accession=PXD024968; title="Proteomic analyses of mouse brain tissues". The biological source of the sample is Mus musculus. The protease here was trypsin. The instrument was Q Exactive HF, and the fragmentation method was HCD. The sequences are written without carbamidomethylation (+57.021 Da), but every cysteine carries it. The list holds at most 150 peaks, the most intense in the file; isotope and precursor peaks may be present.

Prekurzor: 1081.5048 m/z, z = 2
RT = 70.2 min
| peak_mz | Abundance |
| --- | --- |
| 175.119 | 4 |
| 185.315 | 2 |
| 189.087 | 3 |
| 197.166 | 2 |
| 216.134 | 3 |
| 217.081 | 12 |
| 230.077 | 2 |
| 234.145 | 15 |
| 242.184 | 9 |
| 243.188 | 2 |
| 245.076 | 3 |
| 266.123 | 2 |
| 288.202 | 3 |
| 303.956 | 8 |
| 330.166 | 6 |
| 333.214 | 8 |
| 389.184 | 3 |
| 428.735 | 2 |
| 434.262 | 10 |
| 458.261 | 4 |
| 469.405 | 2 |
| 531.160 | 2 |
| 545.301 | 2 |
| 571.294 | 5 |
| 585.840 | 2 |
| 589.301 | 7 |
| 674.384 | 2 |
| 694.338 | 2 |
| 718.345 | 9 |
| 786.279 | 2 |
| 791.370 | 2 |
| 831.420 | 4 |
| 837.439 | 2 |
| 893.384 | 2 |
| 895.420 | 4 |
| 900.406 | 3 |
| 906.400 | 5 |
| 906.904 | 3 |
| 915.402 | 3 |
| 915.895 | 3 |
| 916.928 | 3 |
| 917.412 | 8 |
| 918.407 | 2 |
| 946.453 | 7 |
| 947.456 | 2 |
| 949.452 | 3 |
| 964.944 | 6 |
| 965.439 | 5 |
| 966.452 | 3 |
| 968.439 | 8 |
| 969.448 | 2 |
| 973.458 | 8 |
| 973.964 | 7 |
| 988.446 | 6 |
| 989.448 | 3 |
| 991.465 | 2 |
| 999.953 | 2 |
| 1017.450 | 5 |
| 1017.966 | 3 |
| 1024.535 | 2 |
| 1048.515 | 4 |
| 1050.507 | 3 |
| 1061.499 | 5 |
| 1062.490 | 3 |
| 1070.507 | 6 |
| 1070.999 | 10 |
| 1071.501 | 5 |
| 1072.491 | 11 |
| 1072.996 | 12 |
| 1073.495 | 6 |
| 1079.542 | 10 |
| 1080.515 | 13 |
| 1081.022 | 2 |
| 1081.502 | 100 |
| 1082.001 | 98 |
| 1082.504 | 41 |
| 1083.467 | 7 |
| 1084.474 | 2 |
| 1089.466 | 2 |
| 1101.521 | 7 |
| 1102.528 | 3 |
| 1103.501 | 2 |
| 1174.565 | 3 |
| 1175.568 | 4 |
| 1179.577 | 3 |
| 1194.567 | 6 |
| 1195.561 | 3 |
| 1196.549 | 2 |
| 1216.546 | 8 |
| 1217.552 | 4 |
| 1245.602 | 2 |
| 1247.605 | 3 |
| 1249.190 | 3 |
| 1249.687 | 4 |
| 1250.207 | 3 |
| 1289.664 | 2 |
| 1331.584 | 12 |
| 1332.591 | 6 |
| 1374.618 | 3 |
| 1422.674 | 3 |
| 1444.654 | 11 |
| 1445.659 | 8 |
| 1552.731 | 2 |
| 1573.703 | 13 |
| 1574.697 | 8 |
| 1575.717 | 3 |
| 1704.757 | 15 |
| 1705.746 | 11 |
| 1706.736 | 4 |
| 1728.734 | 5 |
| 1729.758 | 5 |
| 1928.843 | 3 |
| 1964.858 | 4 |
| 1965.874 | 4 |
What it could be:
  SELKMEIDDLASNMETVSK and a sodium ion in place of a proton (+21.982 Da), position not fixed by the fragments - 0.90
Source protein: Myosin-4 (Myh4, Q5SX39) | Taxon: Mus musculus | Precursor neutral mass: 2160.995 Da
What each peak is:
  189.087 a2
  216.134 y2-H2O
  217.081 b2
  234.145 y2
  330.166 b3
  333.214 y3
  389.184 internal KME
  434.262 y4
  458.261 b4
  571.294 b5-H2O
  589.301 b5
  718.345 b6
  831.420 b7
  906.400 b16-H2O^2+
  906.904 b16-H2O^2+ 13C
  915.402 b16^2+
  916.928 y16^2+
  917.412 y8
  946.453 b8
  947.456 b8 13C
  964.944 b17^2+
  965.439 b17^2+ 13C
  973.458 y17^2+
  973.964 y17^2+ 13C
  988.446 y9
  989.448 y9 13C
  1072.491 p-H2O^2+
  1072.996 p-H2O^2+ 13C
  1073.495 p-H2O^2+ 13C2
  1081.502 p^2+
  1082.001 p^2+ 13C
  1082.504 p^2+ 13C2
  1101.521 y10
  1102.528 y10 13C
  1174.565 b10
  1216.546 y11
  1217.552 y11 13C
  1245.602 b11
  1331.584 y12
  1332.591 y12 13C
  1444.654 y13
  1445.659 y13 13C
  1573.703 y14
  1574.697 y14 13C
  1704.757 y15
  1728.734 b15
  1928.843 b17